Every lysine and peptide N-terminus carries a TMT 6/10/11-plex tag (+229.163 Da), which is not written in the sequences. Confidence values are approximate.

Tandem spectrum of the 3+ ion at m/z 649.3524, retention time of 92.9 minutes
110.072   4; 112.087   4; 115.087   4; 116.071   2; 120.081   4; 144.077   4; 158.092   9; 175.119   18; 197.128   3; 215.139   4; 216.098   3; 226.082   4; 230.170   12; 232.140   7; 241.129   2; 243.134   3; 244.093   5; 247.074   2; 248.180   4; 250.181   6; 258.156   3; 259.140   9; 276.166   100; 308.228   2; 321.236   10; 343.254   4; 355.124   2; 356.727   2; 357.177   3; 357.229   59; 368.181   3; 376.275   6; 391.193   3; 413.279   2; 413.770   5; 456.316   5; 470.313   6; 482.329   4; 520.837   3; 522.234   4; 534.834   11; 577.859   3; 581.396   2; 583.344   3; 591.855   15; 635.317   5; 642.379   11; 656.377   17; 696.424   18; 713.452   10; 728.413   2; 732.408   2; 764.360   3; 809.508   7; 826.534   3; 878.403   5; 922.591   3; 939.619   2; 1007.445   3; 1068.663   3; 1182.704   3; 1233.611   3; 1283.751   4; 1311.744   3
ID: IRVDILENEIMDTR
Confidence: 0.99
Runners-up: none
Modified residues: only the fixed ones
Molecular formula: C80[13C]4H145N22[15N]O27S
Calculated monoisotopic mass: 1945.0506 Da
Precursor mass error: -7.8 ppm
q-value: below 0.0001
Protein: Glutathione S-transferase (F6Z2I7)
Protein positions: 177-190
Order taken from the database: V3-D4
What each peak is: 112.087 (imm(R-NH3)), 158.092 (y1-NH3), 175.119 (y1), 215.139 (int. LE-CO), 216.098 (int. EN-CO), 226.082 (int. EN-H2O), 230.170 (cleaved tag), 243.134 (int. LE), 244.093 (int. EN), 247.074 (int. MD), 250.181 (b2++), 258.156 (y2-H2O), 259.140 (y2-NH3), 276.166 (y2), 343.254 (b1), 357.177 (int. LEN), 357.229 (b4++), 391.193 (y3), 413.770 (b5++), 470.313 (b6++), 482.329 (b2-NH3), 522.234 (y4), 534.834 (b7++), 581.396 (b3-NH3), 583.344 (b8-NH3++), 591.855 (b8++), 635.317 (y5), 656.377 (b9++), 696.424 (b4-NH3), 713.452 (b4), 764.360 (y6), 809.508 (b5-NH3), 826.534 (b5), 878.403 (y7), 922.591 (b6-NH3), 939.619 (b6), 1007.445 (y8), 1068.663 (b7), 1182.704 (b8), 1233.611 (y10), 1283.751 (a9), 1311.744 (b9)

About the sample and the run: organism=Equus caballus. Sample conditions: strain: Thoroughbred; material: gluteus medius muscle; mixed groups: 5 RER-susceptible and 5 control horses in one TMT11 multiplex. The protein sample was treated with trypsin for digestion. Source instrument: Q Exactive HF.